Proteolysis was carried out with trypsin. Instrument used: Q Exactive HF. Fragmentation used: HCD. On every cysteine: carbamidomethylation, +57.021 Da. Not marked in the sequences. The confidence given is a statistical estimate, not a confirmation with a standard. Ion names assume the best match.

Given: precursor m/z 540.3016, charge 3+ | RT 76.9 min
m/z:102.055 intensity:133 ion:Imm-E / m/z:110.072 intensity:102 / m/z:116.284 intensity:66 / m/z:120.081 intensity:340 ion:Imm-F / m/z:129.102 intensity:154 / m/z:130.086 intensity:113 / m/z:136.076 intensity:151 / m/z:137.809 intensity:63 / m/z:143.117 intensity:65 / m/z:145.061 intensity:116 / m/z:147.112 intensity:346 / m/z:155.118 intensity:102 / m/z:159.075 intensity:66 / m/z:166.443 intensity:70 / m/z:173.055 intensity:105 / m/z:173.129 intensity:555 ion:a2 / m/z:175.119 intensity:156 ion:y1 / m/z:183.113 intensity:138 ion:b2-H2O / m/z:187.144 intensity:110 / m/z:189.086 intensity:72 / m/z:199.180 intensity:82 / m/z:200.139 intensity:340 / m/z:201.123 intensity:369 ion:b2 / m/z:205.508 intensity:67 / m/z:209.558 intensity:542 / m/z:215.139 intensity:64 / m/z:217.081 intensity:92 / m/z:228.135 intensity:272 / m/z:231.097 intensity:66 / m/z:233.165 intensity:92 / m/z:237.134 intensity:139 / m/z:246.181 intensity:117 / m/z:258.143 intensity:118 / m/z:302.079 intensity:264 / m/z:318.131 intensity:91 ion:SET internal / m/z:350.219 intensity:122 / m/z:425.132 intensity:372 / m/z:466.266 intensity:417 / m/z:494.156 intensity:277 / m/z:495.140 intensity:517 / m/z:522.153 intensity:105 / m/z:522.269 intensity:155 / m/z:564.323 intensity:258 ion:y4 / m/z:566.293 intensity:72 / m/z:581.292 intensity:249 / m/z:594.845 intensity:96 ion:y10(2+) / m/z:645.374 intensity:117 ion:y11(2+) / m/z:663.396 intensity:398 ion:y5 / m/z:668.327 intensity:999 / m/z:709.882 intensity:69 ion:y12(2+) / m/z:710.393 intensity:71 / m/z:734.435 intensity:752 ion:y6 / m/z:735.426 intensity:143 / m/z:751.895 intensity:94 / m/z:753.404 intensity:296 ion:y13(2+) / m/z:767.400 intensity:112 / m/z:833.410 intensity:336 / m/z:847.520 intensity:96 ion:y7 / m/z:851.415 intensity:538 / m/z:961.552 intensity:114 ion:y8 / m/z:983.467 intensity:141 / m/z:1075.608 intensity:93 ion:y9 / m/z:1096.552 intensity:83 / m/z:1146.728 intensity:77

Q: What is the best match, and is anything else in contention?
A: LSETLNNLAVFNKR (prob. 99%)

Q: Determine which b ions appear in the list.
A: b2.

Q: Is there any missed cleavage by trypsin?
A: 1 found, after K13.

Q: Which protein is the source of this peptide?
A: QueT transporter family protein (BSQ50_00770, A0A3S6QTZ3, Liquorilactobacillus nagelii), residues 40 to 53 (not unique: other genes encoding it, 1).

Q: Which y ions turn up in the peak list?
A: y1, y4, y5, y6, y7, y8, y9, y10, y11, y12 and y13.